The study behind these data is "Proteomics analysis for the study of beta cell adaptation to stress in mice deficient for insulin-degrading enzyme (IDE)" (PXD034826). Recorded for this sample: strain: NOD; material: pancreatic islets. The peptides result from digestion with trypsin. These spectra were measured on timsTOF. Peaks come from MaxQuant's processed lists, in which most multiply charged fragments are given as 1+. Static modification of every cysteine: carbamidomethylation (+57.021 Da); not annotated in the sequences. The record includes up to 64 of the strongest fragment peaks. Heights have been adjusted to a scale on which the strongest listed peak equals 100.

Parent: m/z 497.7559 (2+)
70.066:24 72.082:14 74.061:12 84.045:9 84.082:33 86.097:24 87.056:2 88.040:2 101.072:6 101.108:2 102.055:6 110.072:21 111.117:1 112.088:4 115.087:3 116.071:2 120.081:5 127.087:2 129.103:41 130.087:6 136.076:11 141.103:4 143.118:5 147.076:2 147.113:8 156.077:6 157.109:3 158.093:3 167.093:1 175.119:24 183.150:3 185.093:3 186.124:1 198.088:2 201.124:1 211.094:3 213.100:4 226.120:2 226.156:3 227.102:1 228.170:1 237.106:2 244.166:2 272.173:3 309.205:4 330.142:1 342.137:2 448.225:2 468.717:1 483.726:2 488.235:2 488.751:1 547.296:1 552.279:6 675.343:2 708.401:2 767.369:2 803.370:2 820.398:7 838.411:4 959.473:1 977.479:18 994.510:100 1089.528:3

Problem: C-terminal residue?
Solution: Arginine (R)

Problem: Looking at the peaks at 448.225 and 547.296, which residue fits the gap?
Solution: Measured gap 99.071 versus residue mass 99.068: a match to valine (V).

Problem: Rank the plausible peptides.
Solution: RYQVTGDR
ID confidence: 0.99

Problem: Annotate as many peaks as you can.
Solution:
* 72.082 = imm(V)
* 74.061 = imm(T)
* 84.045 = imm(Q-NH3)
* 88.040 = imm(D)
* 101.072 = imm(Q)
* 112.088 = imm(R-NH3)
* 136.076 = imm(Y)
* 157.109 = y(1)-H2O
* 158.093 = y(1)-NH3
* 175.119 = y(1)
* 330.142 = y(3)-NH3
* 448.225 = b(3)
* 488.751 = precursor-H2O++
* 547.296 = b(4)
* 675.343 = y(6)
* 803.370 = b(7)-NH3
* 820.398 = b(7)
* 838.411 = y(7)
* 994.510 = precursor

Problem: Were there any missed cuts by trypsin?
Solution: 1 in total, after R1.